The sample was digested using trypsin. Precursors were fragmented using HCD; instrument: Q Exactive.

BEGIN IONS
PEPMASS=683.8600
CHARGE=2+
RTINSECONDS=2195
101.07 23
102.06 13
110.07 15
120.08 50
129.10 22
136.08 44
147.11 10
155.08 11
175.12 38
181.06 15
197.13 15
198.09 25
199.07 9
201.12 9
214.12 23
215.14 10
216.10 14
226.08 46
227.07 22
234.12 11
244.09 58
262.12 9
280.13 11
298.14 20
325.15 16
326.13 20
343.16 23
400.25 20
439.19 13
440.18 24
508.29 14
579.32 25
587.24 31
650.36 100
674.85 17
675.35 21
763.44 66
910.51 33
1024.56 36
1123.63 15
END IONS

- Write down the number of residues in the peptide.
  It contains 12 residues.

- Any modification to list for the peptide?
  Nope.

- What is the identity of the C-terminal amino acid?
  R, that is, arginine.

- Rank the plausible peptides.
  QDVNFIAASFVR
Assignment confidence: 99%

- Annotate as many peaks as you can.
    101.07 a1
  120.08 Imm-F
  175.12 y1
  214.12 VN internal
  216.10 a2
  226.08 b2-H2O
  227.07 b2-NH3
  234.12 NF-CO internal
  244.09 b2
  262.12 NF internal
  325.15 b3-H2O
  326.13 b3-NH3
  343.16 b3
  439.19 b4-H2O
  440.18 b4-NH3
  508.29 y4
  579.32 y5
  587.24 b5-NH3
  650.36 y6
  674.85 precursor-H2O^2
  675.35 precursor-H2O^2+i
  763.44 y7
  910.51 y8
  1024.56 y9
  1123.63 y10

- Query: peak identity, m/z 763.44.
  m/z: 763.44 | Ion: y7 | Description: the last 7 residues (IAASFVR), charge 1+